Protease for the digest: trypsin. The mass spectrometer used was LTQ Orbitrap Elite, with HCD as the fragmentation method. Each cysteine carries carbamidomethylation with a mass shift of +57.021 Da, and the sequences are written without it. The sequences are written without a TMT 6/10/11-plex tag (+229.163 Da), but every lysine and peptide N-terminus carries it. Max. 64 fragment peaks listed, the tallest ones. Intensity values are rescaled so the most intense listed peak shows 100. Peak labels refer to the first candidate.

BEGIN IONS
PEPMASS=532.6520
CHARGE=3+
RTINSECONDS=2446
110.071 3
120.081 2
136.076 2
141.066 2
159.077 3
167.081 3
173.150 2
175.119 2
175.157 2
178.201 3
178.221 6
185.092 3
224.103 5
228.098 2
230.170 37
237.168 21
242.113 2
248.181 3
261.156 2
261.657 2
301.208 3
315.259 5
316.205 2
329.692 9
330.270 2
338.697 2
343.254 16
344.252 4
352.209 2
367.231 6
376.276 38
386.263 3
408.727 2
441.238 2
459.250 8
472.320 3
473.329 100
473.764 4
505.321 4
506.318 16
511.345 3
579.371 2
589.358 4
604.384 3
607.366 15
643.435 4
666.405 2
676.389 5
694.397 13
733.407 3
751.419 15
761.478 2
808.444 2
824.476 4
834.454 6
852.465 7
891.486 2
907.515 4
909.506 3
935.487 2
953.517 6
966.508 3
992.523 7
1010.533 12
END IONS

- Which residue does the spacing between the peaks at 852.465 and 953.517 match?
  Difference 101.052, in line with threonine (T) (residue mass 101.048).

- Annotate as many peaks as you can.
  376.28  y1 +K
473.33  y2 +P
237.17  y2^2
643.44  y4 +GL
343.25  b1 +I
506.32  b2 +Y
607.37  b3 +T
694.40  b4 +S
751.42  b5 +G
852.47  b6 +T
953.52  b7 +T
1010.53  b8 +G
589.36  b3-H2O
676.39  b4-H2O
733.41  b5-H2O
834.45  b6-H2O
992.52  b8-H2O
315.26  a1
579.37  a3
666.41  a4
824.48  a6
141.07  int. GT-H2O
159.08  int. GT
136.08  imm. Y
230.17  whole tag

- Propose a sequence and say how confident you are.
  IYTSGTTGLPK
P(correct): 0.98

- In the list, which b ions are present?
  b1, b2, b3, b4, b5, b6, b7 and b8.

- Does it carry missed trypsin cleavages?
  It has none.

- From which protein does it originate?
  Long-chain fatty acid transport protein 1 (Slc27a1, Q60714), residues 247 to 257 (shared; other genes: 3).